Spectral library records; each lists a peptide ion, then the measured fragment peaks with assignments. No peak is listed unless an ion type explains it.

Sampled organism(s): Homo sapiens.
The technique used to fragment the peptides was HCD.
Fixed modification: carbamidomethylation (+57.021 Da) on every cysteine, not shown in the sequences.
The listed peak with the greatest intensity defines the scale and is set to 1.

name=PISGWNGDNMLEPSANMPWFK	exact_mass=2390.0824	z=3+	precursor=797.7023
m/z,Intensity,Ion
102.056,0.30,imm. E
104.054,0.61,imm. M
120.082,0.90,imm. F
129.103,1.00,y1-18
130.087,0.16,y1-17
147.114,0.32,y1
157.098,0.17,int. PS-28
159.092,0.16,imm. W
173.129,0.16,int. IS-28
183.150,0.31,a2
185.094,0.22,int. PS
201.124,0.20,int. IS
243.134,0.21,int. LE
284.140,0.24,int. PW
294.183,0.25,y2
431.209,0.16,int. PWF
539.265,0.49,y9^2+
577.316,0.96,y4
708.350,0.21,y5
822.396,0.25,y6
893.438,0.26,y7
924.392,0.16,b9-17
941.406,0.51,b9
980.465,0.40,y8
1072.452,0.37,b10
1077.521,1.00,y9
1206.580,0.15,y10
Posterior probability: 99%